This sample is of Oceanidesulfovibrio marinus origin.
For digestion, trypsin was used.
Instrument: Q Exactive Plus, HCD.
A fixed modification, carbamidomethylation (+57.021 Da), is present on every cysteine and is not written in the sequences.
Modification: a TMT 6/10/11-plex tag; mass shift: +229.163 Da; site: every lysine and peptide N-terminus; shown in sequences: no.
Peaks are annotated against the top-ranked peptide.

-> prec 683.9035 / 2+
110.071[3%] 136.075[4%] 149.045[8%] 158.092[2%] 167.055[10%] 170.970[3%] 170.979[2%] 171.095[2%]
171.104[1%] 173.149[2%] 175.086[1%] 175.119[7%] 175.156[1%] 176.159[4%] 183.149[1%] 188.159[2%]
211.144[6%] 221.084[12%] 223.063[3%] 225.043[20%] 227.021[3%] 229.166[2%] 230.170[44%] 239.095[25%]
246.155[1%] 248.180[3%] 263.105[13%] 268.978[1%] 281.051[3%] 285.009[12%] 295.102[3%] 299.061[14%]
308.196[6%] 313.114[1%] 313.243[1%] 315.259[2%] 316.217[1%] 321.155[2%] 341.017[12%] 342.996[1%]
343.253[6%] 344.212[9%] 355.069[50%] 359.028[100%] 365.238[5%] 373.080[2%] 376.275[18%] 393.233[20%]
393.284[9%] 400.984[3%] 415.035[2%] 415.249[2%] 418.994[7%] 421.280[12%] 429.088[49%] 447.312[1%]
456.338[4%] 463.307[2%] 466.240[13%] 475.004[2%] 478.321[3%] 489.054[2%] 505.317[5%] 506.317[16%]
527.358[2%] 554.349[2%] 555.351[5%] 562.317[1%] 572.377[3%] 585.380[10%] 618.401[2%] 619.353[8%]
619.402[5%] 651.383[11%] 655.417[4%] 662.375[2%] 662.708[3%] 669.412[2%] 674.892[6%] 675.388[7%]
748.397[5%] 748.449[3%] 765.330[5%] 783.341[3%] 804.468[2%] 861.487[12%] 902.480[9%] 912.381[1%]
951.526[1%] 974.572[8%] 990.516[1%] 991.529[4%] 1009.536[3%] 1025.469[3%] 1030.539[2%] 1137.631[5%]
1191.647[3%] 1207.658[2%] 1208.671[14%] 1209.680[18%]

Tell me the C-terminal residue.
Lysine, written K.

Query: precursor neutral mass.
1365.792 Da, where the mass equals 2 times (m/z − 1.00728).

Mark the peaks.
136.075 = imm. Y, 230.170 = cleaved tag, 365.238 = a1, 376.275 = y1, 393.233 = b1, 478.321 = a2, 505.317 = y2, 506.317 = b2, 619.402 = b3, 674.892 = precursor-H2O++, 675.388 = precursor-NH3++, 748.397 = y4, 748.449 = b4, 861.487 = y5, 974.572 = y6, 991.529 = b6

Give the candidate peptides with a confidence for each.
{"YILENEK": "secure"}

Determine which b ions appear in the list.
b1, b2, b3, b4 and b6.